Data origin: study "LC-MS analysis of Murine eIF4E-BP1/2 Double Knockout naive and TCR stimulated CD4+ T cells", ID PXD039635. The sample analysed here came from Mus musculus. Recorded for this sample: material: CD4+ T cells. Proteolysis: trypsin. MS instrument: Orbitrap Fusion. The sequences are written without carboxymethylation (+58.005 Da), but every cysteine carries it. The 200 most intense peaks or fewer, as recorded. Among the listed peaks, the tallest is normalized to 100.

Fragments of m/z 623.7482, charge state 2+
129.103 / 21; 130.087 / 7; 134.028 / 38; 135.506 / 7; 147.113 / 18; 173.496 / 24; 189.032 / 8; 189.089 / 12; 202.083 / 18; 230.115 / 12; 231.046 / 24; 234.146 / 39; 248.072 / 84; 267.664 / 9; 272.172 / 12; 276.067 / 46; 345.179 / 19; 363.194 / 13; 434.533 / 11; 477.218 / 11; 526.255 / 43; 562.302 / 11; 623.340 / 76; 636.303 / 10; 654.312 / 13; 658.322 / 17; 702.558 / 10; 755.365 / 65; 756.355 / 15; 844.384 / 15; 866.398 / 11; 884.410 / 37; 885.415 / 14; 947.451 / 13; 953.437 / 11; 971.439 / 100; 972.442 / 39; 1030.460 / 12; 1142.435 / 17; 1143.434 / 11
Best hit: NCSETQYESK (confidence 99%)
Molecular formula: C49H75N13O23S; Calculated monoisotopic mass: 1245.4819 Da; Intensity explained: 63%; Source protein: 14-3-3 protein gamma (Ywhag, P61982); Residues: 111-120; Protein's organism: Mus musculus
Ion assignments: 147.113 = y1, 234.146 = y2, 363.194 = y3, 526.255 = y4, 654.312 = y5, 755.365 = y6, 884.410 = y7, 971.439 = y8, 276.067 = b2, 129.103 = y1-H2O, 130.087 = y1-NH3, 345.179 = y3-H2O, 636.303 = y5-H2O, 866.398 = y7-H2O, 953.437 = y8-H2O, 477.218 = y8-H2O++, 248.072 = a2, 230.115 = int TQ, 885.415 = y7 isotope, 972.442 = y8 isotope